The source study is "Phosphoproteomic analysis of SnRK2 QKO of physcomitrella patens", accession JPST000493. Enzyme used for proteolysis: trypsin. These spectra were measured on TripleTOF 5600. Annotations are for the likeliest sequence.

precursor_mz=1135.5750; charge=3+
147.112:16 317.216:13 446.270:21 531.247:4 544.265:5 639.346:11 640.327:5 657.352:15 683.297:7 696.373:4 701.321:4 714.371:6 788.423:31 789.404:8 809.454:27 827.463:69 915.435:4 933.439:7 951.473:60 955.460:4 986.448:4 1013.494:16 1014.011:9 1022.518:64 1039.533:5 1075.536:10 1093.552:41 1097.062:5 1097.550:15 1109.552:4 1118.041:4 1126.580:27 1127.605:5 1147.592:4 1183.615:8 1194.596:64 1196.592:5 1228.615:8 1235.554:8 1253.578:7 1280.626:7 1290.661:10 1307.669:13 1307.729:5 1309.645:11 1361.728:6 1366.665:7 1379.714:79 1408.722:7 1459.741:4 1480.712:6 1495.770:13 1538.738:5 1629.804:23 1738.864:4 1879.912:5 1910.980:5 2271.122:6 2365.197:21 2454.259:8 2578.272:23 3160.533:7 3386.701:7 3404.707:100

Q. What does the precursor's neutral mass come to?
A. 3403.703 Da, where the mass equals 3 times (m/z − 1.00728).

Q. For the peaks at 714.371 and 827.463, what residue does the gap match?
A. The separation is 113.092, consistent with leucine or isoleucine (L/I) at residue mass 113.084.

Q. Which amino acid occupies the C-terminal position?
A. Residue: lysine (K).

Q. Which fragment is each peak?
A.
* 147.112 = y1
* 317.216 = y3
* 544.265 = b7
* 639.346 = b8-H2O
* 657.352 = b8
* 696.373 = b9-H2O
* 714.371 = b9
* 788.423 = y7
* 809.454 = b10-H2O
* 827.463 = b10
* 951.473 = y8
* 1013.494 = y20++
* 1022.518 = y9
* 1039.533 = b12
* 1075.536 = y10-H2O
* 1093.552 = y10
* 1126.580 = b13
* 1194.596 = y11
* 1280.626 = b15
* 1290.661 = y12-NH3
* 1307.669 = y12
* 1361.728 = b16-H2O
* 1379.714 = b16
* 1408.722 = y13
* 1495.770 = y14
* 1629.804 = y34-H2O++
* 2365.197 = b27-H2O
* 2454.259 = b28
* 2578.272 = y26
* 3404.707 = prec

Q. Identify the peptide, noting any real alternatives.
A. AGSGVATLGLPDSPGVPSSSTASTLTAAYNDLEAVK
Estimated confidence: very high

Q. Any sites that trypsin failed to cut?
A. Zero.

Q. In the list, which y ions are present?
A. y1, y3, y7, y8, y9, y10, y11, y12, y13, y14, y20 and y26.

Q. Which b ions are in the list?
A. b7, b8, b9, b10, b12, b13, b15, b16 and b28.

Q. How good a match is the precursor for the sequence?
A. Against the calculated m/z of 1135.5738, the error is +1.1 ppm.